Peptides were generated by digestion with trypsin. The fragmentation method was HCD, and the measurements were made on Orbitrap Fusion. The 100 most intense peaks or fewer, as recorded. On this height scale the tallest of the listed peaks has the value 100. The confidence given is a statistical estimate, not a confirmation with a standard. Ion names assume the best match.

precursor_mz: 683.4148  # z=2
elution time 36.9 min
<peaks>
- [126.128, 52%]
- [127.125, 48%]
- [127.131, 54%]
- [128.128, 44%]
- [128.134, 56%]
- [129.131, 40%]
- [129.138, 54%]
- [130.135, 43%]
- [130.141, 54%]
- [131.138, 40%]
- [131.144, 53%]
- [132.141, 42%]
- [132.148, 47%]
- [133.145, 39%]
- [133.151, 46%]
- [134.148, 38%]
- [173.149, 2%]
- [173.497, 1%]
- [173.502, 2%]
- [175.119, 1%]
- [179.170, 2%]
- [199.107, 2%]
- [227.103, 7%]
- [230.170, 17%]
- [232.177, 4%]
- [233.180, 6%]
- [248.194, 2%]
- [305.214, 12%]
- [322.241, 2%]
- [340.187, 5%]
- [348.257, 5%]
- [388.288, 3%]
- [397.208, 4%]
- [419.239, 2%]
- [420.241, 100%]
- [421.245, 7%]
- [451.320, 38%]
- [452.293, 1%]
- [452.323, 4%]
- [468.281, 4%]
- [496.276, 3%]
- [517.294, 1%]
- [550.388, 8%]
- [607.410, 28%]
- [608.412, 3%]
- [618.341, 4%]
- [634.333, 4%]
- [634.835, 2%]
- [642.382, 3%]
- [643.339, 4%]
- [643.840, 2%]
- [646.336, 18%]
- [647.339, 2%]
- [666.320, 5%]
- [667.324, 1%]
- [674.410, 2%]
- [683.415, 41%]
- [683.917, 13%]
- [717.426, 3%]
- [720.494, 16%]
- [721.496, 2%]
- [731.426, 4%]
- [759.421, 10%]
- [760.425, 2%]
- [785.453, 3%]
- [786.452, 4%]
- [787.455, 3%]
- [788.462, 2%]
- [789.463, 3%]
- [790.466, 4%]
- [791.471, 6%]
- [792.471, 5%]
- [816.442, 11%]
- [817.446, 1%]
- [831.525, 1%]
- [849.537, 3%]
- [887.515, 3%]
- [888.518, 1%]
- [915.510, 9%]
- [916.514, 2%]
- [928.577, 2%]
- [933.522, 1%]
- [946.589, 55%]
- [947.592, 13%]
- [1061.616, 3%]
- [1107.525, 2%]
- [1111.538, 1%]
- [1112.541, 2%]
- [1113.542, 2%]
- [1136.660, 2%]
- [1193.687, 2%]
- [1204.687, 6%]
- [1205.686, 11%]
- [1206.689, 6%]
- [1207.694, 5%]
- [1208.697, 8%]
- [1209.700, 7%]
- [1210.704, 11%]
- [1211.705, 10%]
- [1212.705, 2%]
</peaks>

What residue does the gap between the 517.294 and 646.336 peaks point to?
For a gap of 129.042, the match is glutamate (E), with residue mass 129.043.

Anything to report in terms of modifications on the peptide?
Yes, this peptide carries a TMTpro tag on the N-terminus and a TMTpro tag on K7.

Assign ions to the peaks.
126.128 = reporter ion, 127.125 = reporter ion, 127.131 = reporter ion, 128.128 = reporter ion, 128.134 = reporter ion, 129.131 = reporter ion, 129.138 = reporter ion, 130.135 = reporter ion, 130.141 = reporter ion, 131.138 = reporter ion, 131.144 = reporter ion, 132.141 = reporter ion, 132.148 = reporter ion, 133.145 = reporter ion, 133.151 = reporter ion, 134.148 = reporter ion, 199.107 = int. PE-CO, 227.103 = int. PE, 305.214 = whole tag, 340.187 = int. PEL, 397.208 = int. PELG, 420.241 = b_1, 421.245 = b_1 13C, 451.320 = y_1, 452.323 = y_1 13C, 496.276 = int. PELGV, 517.294 = b_2, 550.388 = y_2, 607.410 = y_3, 608.412 = y_3 13C, 618.341 = a_3, 646.336 = b_3, 647.339 = b_3 13C, 674.410 = precursor-H2O^2, 683.415 = precursor^2, 683.917 = precursor^2 13C, 720.494 = y_4, 721.496 = y_4 13C, 731.426 = a_4, 759.421 = b_4, 760.425 = b_4 13C, 816.442 = b_5, 817.446 = b_5 13C, 831.525 = y_5-H2O, 849.537 = y_5, 887.515 = a_6, 888.518 = a_6 13C, 915.510 = b_6, 916.514 = b_6 13C, 928.577 = y_6-H2O, 946.589 = y_6, 947.592 = y_6 13C

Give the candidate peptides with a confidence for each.
[TMTpro]-DPELGVK[TMTpro]
Probability correct: 99%

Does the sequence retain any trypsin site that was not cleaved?
None.

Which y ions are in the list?
y1, y2, y3, y4, y5 and y6.

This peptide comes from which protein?
Elongation factor Tu, mitochondrial (Tufm, P85834), residues 228 to 234 (other genes whose proteins hold it: 1).